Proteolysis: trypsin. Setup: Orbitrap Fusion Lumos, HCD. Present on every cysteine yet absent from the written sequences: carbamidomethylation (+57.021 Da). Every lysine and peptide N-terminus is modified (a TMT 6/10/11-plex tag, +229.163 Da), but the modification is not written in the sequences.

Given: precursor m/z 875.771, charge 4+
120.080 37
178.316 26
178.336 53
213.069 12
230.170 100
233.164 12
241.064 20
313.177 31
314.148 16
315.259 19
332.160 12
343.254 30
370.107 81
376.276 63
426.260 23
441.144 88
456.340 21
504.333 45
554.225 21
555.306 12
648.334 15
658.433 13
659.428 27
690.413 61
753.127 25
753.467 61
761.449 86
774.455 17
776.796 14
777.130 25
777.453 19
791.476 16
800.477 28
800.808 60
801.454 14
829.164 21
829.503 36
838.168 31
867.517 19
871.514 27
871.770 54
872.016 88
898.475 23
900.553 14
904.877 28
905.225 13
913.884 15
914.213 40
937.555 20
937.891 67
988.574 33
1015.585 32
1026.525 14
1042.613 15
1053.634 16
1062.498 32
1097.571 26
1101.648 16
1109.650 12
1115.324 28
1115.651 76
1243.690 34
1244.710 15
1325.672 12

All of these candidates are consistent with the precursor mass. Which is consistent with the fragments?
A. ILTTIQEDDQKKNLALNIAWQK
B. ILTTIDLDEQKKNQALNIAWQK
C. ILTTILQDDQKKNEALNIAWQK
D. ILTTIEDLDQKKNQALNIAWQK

D.

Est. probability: 99%
Ions assigned: 230.170 is tag ion, 872.016 is prec-NH3(4+) 13C2, 761.449 is y4, 376.276 is y1, 690.413 is y3, 753.467 is y13(3+) 13C, 800.808 is b15(3+) 13C, 871.770 is prec-NH3(4+) 13C, 504.333 is y2, 914.213 is b18(3+) 13C, 829.503 is y15(3+) 13C, 1243.690 is b9, 988.574 is y6, 1015.585 is b7, 838.168 is b16(3+), 343.254 is b1, 800.477 is b15(3+), 871.514 is prec-NH3(4+), 753.127 is y13(3+), 777.130 is b14(3+) 13C, 829.164 is y15(3+), 456.340 is b2, 937.555 is b19(3+), 867.517 is y16(3+), 315.259 is a1, 791.476 is y14(3+), 314.148 is NQA internal, 1101.648 is y7, 913.884 is b18(3+), 776.796 is b14(3+), 900.553 is b6, 658.433 is b4